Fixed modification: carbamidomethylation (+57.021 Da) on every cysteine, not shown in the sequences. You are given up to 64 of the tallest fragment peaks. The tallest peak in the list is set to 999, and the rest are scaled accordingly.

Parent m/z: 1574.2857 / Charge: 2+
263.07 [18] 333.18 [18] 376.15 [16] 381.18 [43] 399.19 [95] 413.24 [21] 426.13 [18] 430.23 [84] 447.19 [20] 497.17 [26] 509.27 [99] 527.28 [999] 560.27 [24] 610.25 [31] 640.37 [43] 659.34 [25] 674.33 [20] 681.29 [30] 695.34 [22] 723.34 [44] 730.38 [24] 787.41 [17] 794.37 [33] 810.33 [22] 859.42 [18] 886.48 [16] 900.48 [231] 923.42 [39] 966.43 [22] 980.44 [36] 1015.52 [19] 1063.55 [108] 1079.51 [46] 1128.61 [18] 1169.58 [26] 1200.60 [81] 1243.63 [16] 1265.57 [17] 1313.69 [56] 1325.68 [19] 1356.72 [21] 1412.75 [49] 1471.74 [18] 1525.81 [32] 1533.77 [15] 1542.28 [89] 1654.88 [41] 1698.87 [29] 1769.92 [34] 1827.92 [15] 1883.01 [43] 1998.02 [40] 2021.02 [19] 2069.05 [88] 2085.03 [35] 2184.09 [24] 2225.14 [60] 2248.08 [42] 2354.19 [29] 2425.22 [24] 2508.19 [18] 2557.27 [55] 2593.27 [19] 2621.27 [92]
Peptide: ALIDM(+15.99)YAEGVADLDEIVLHYPYIPPGEK
Assignment confidence: high
Lower-ranked matches: -
Elemental formula: C145H219N31O45S
Precursor mass error: +1.5 ppm
Bond coverage: 20 of 27
From protein: Glutathione S-transferase alpha-3 (Gsta3, P04904)
Protein positions: 90-117
Taxon: Rattus norvegicus
Order not fixed by the main ion series: A1-D4, E15-I16, P21-Y22, G26-K28
Annotated peaks: 527.28: y5, 900.48: y8, 1063.55: y9, 509.27: y5-18, 2621.27: b23, 1542.28: precursor-64^2, 2069.05: y18, 430.23: y4, 1200.60: y10, 2225.14: y20, 1313.69: y11, 2557.27: b23-64, 1412.75: y12, 1079.51: b10, 723.34: b6, 381.18: internal PPGE, 640.37: y6, 1883.01: y16, 2248.08: b20, 1654.88: y14, 1998.02: y17, 923.42: b8, 980.44: b9, 2085.03: b19, 1769.92: y15, 794.37: b7, 2354.19: y21, 497.17: internal DM(+15.99)YA, 659.34: b6-64, 2425.22: y22, 560.27: b5, 2184.09: b20-64, 730.38: b7-64, 695.34: a6, 413.24: b4, 2593.27: a23, 2021.02: b19-64, 263.07: internal DM(+15.99), 859.42: b8-64, 426.13: internal DM(+15.99)Y, 2508.19: b22, 333.18: y3, 1265.57: b12, 376.15: internal IDM(+15.99)

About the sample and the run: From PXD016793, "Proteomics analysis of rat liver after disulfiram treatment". The analysed material came from Rattus norvegicus. Sample details: strain: Sprague-Dawley; material: liver; treatment: disulfiram; dose: 100 mg/kg body weight; medium: standard diet; time: 12 weeks. Protein digestion was performed with trypsin. Run on Q Exactive, fragmented with HCD.